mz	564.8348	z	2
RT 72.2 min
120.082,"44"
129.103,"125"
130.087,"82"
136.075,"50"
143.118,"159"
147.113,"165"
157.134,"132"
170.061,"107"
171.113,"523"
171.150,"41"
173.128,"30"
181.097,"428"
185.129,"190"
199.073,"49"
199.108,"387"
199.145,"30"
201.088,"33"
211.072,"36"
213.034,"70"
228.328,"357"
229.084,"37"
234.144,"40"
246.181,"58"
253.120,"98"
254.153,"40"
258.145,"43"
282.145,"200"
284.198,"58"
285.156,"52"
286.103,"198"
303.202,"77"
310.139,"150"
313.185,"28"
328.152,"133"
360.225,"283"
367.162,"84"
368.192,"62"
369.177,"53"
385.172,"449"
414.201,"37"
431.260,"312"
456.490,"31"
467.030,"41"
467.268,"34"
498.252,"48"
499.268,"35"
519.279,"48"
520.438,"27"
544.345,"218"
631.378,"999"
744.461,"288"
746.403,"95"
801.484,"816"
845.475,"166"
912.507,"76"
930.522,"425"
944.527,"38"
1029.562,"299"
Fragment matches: 147.113 (y1+ +K), 234.144 (y2+ +S), 519.279 (y5+ +ADV), 746.403 (y7+ +NL), 845.475 (y8+ +V), 944.527 (y9+ +V), 185.129 (b2+ +AL), 284.198 (b3+ +V), 129.103 (y1-H2O+), 130.087 (y1-NH3+), 157.134 (a2+)
What it could be:
1. ALVVNLADVSK (0.90)
Modified residues: none | Chemical formula: C50H89N13O16 | Calculated mass: 1127.6550 Da | Precursor error: +0.0 ppm | Explained intensity: 12% | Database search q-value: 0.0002 | Organism: Kingella kingae | Residues the ladder does not order: A1-L2, N5-L6, A7-V9

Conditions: Sample species: Kingella kingae PYKK081. Pili sheared from plate-grown bacteria, ultracentrifuged and ammonium sulfate precipitated; PreOmics iST in-solution LysC/trypsin digestion; nano UPLC on Orbitrap Exploris 480, data-dependent acquisition; MaxQuant search. Conditions of this sample: strain: KK03; genotype: wild type; material: purified type IV pili; medium: chocolate agar. Proteolysis: trypsin. Instrument: Orbitrap Exploris 480.